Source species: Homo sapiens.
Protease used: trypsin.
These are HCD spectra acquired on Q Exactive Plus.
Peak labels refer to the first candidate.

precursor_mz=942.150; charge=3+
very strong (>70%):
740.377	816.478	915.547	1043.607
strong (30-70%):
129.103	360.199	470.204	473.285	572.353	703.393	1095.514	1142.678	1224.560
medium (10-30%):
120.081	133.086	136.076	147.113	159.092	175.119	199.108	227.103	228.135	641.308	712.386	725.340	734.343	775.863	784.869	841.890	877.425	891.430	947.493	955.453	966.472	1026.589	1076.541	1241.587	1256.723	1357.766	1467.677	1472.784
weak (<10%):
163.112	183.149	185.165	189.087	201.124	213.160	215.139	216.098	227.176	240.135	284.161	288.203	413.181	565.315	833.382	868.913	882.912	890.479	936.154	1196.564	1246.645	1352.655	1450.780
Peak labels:
175.119	y1
360.199	y4
473.285	y5
572.353	y6
703.393	y7
816.478	y8
915.547	y9
1043.607	y10
1142.678	y11
1256.723	y12
1357.766	y13
1472.784	y14
641.308	b5
740.377	b6
966.472	b8
1095.514	b9
1224.560	b10
1352.655	b11
1467.677	b12
734.343	b12^2
784.869	b13^2
841.890	b14^2
891.430	b15^2
955.453	b16^2
725.340	b12-H2O^2
775.863	b13-H2O^2
833.382	b14-NH3^2
882.912	b15-NH3^2
712.386	a6
1196.564	a10
936.154	precursor-H2O^3
185.165	int(VL-CO)
199.108	int(PE-CO)
213.160	int(VL)
216.098	int(TN)
227.103	int(PE)
227.176	int(LL)
228.135	int(VQ)
Call: C(+39.99)LLDRVPEEEKDTNVQVLMVLGAGR (confidence 70%); else something unlisted (confidence 30%)
Precursor neutral mass: 2823.428 Da